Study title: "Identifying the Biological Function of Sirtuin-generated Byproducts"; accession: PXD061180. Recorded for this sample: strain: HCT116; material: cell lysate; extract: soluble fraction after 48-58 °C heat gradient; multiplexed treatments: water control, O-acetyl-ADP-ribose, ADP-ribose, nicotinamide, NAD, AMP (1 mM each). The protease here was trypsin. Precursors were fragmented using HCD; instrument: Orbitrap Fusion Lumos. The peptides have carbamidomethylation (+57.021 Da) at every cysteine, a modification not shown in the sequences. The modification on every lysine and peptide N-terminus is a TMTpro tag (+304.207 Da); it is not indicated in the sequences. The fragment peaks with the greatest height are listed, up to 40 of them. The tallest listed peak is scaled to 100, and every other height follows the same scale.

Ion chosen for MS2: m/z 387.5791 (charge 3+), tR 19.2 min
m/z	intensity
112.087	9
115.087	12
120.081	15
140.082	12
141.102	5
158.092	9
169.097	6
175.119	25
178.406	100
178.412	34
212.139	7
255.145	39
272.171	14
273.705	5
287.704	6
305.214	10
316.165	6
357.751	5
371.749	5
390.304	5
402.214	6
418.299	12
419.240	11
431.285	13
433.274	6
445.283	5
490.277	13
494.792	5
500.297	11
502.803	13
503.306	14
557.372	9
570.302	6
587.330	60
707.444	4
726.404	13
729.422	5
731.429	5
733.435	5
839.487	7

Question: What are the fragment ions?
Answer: imm(R-NH3) (112.09); imm(F) (120.08); internal PA-CO (141.10); y1-NH3 (158.09); internal PA (169.10); y1 (175.12); y2-NH3 (255.15); y2 (272.17); b2²⁺ (287.70); whole tag (305.21); internal PAF (316.17); b4²⁺ (371.75); a1 (390.30); y3-NH3 (402.21); b1 (418.30); y3 (419.24); b5²⁺ (445.28); y4 (490.28); b2-NH3 (557.37); y5-NH3 (570.30); y5 (587.33); y6-NH3 (726.40)

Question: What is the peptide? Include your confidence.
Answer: LRPAFPR (secure)

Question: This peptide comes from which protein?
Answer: AP-3 complex subunit delta-1 (AP3D1, O14617), residues 181 to 187.